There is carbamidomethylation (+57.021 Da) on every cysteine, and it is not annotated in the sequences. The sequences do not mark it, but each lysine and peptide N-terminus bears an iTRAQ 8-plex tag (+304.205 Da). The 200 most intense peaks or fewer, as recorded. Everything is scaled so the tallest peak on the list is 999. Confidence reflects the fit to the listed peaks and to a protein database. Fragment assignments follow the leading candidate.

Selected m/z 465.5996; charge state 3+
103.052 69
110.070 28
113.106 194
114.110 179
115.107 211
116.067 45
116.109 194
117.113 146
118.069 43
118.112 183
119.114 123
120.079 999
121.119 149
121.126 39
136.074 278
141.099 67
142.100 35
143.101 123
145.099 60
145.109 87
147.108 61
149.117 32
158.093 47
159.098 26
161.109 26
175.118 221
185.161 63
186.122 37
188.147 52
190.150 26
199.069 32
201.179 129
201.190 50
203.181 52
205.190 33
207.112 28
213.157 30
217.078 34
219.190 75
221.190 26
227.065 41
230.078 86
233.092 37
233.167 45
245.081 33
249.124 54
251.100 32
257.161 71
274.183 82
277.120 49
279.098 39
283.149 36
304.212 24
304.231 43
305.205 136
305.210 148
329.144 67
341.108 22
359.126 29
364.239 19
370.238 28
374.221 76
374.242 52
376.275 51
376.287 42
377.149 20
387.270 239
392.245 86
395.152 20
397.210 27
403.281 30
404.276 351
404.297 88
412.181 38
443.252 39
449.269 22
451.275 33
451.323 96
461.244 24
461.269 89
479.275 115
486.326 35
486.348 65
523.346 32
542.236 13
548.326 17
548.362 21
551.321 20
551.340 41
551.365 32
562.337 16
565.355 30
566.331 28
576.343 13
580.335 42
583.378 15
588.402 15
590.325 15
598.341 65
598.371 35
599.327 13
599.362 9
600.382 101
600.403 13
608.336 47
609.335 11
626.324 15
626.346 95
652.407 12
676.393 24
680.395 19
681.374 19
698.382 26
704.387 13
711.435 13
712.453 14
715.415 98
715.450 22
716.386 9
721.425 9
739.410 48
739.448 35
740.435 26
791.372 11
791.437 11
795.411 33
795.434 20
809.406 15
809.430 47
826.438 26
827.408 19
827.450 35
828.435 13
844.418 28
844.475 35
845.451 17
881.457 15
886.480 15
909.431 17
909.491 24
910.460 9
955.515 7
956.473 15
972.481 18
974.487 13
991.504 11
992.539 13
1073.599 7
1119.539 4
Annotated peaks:
y1	175.118
y2	274.183
y3	387.270
y4	486.348
y5	600.382
y6	715.415
y8	991.504
b1	404.276
b2	551.340
b3	680.395
b4	795.411
y1-NH3	158.093
y2-NH3	257.161
y3-NH3	370.238
y6-NH3	698.382
y7-H2O	826.438
y7-NH3	827.408
y8-NH3	974.487
a1	376.287
a2	523.346
int DNV	329.144
cleaved tag	305.210
tag reporter	113.106
tag reporter	114.110
tag reporter	115.107
tag reporter	116.109
tag reporter	117.113
tag reporter	118.112
tag reporter	119.114
tag reporter	121.119
Rank 1: VFEDNVIVR [50%]; or VFEDNVLVR [50%]
These differ only by I and L, which have the same mass.
Observed mass: 1393.777 Da

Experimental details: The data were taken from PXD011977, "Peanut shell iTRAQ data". Sampled organism(s): Arachis hypogaea. Sample conditions: run type: fraction series; material: shell; extract: high-pH reversed-phase peptide fraction; itraq channels: mixed treatment conditions. Enzyme used for proteolysis: trypsin. Analysis was carried out on TripleTOF 5600.